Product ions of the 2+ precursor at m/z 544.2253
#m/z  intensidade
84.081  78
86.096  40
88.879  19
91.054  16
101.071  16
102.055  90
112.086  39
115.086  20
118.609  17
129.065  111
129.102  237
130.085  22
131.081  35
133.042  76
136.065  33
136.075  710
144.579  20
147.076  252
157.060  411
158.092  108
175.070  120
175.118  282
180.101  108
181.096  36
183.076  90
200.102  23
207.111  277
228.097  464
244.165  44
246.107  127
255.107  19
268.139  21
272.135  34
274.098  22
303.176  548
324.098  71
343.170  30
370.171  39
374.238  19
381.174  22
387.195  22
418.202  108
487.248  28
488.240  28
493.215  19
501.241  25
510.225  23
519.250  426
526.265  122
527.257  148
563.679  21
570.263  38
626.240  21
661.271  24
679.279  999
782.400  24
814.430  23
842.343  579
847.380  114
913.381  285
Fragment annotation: {"GA-CO internal": 101.071, "immonium R-NH3": 112.086, "GA internal": 129.065, "immonium C(cam)": 133.042, "immonium Y": 136.075, "a2+": 147.076, "b2-H2O+": 157.060, "y1-NH3+": 158.092, "b2+": 175.070, "y1+": 175.118, "b3-H2O+": 228.097, "b3+": 246.107, "y3+": 303.176, "YC[Carbamidomethyl] internal": 324.098, "y4+": 418.202, "y5-H2O+": 501.241, "y5+": 519.250, "y6-H2O+": 661.271, "y6+": 679.279, "y7+": 842.343, "y8+": 913.381}
Match: SSAYC[Carbamidomethyl]TDGAR (prob. 99%)
Mass error: -3.7 ppm
Matched intensity: 74%
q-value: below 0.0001
Protein match: oxoglutarate dehydrogenase (succinyl-transferring) (MEDL_47223, A0A8S3TLU8)
Location: 211-220
Observed mass: 1086.436 Da

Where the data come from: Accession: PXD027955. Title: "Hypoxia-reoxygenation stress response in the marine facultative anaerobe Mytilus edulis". Taxon: Mytilus edulis. Sample conditions: material: digestive gland mitochondria; extract: phosphoprotein enrichment; treatment: hypoxia-reoxygenation (10 min anoxia, 15 min reoxygenation). Proteins were digested with trypsin. Which instrument? Q Exactive.